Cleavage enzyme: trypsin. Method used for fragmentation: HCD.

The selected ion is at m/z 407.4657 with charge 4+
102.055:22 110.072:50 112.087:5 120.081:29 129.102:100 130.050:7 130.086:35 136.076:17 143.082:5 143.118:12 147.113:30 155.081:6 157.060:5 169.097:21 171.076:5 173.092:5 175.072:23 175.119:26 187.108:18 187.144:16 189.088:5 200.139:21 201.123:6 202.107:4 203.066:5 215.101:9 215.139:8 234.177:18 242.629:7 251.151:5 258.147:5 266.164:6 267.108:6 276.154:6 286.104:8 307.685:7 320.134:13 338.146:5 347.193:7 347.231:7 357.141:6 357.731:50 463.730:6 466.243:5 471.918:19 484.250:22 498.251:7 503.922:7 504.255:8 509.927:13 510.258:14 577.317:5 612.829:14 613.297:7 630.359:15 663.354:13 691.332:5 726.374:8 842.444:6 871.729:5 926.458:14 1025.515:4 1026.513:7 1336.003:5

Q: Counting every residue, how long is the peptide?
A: 15 amino acid residues.

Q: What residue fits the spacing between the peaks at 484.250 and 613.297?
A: Gap: 129.047 | Match: glutamate (E) | Residue mass: 129.043

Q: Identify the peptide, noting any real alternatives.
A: {"VDSTAKVAEIEHAEK": 0.99}

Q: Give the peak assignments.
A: 102.055 E immonium, 110.072 H immonium, 129.102 y1-H2O, 130.086 y1-NH3, 147.113 y1, 187.108 a2, 215.101 b2, 242.629 y4 2+, 258.147 y2-H2O, 276.154 y2, 320.134 internal EHA-H2O, 338.146 internal EHA, 347.193 y3, 463.730 y8 2+, 466.243 y4-H2O, 484.250 y4, 504.255 y9-H2O 2+, 509.927 y14 3+, 510.258 y14 3+ iso1, 577.317 y10 2+, 612.829 y11 2+, 613.297 y5, 663.354 y12 2+, 726.374 y6, 926.458 y8, 1025.515 y9

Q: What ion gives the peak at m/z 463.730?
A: m/z 463.730 is due to y8 2+, that is, the last 8 residues (AEIEHAEK), charge 2+.

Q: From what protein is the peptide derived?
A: T-complex protein 1 subunit beta (CCT2, P78371), residues 258 to 272.

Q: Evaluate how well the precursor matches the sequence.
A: m/z calculated: 407.4638. Resulting error: +4.7 ppm.